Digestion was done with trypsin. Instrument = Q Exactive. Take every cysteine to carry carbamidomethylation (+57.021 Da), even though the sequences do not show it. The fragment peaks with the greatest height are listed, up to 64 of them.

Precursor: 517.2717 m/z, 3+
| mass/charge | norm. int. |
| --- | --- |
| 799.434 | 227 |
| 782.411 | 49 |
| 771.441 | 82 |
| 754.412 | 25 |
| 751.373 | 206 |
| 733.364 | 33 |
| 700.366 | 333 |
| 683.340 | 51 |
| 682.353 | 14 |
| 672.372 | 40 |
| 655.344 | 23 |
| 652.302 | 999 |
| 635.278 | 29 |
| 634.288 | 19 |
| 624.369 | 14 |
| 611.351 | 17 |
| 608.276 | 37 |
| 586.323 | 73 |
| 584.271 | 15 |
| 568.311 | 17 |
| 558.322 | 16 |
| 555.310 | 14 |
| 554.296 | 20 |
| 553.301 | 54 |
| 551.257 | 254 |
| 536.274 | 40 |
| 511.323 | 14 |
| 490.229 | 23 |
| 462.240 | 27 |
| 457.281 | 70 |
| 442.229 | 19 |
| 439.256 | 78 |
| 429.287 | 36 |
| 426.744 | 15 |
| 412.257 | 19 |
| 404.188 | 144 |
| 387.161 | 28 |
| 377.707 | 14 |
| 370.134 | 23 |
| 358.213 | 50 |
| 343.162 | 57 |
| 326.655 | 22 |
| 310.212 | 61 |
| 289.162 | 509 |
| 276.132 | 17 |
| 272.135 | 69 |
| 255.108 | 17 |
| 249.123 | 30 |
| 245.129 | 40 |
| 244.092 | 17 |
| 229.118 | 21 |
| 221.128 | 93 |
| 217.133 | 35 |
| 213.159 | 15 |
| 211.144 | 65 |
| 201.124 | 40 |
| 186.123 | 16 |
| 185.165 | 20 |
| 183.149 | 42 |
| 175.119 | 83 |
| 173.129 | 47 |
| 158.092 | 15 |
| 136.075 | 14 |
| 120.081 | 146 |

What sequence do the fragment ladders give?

Given a precursor m/z of 517.2717 and a charge of 3+, the neutral mass equals 1548.793 Da.

Starting from water plus a proton (19.018), the y series reads from the C-terminus:
y1 175.119: +156.101 = R
y2 289.162: +114.043 = N
y3 404.188: +115.026 = D
y4 551.257: +147.069 = F
y5 652.302: +101.045 = T
y6 751.373: +99.071 = V
Step from the final y ion to the whole peptide (MH+): 798.43 = a gap of unknown composition

The b ladder begins at 1.007 (a proton) and is read from the N-terminus:
b2 245.129: +244.122 = a mass that would fit F + P, or L/I + M
b3 358.213: +113.084 = L/I
b4 457.281: +99.068 = V
b5 586.323: +129.042 = E
b6 700.366: +114.043 = N
b7 799.434: +99.068 = V

What the steps support is {244.122}LVENVVTFDNR; they leave the rest open. I and L are not distinguished.

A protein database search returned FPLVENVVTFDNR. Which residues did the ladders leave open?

Gap 244.122 -> FP (244.121)
Whole peptide: calculated 1548.794 Da, measured 1548.793.

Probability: 0.99
Fragment matches: 120.081 is F immonium, 158.092 is y1-NH3, 173.129 is internal VT-CO, 175.119 is y1, 183.149 is internal PL-CO, 185.165 is internal LV-CO, 201.124 is internal VT, 211.144 is internal PL, 213.159 is internal LV, 217.133 is a2, 221.128 is internal TF-CO, 229.118 is internal VE, 244.092 is internal EN, 245.129 is b2, 249.123 is internal TF, 272.135 is y2-NH3, 276.132 is y4++, 289.162 is y2, 310.212 is internal PLV, 326.655 is y5++, 343.162 is internal VEN, 358.213 is b3, 387.161 is y3-NH3, 404.188 is y3, 429.287 is a4, 439.256 is internal PLVE, 442.229 is internal VENV, 457.281 is b4, 551.257 is y4, 553.301 is internal PLVEN, 568.311 is b5-H2O, 586.323 is b5, 634.288 is y5-H2O, 635.278 is y5-NH3, 652.302 is y5, 672.372 is a6, 682.353 is b6-H2O, 683.340 is b6-NH3, 700.366 is b6, 733.364 is y6-H2O, 751.373 is y6, 771.441 is a7, 782.411 is b7-NH3, 799.434 is b7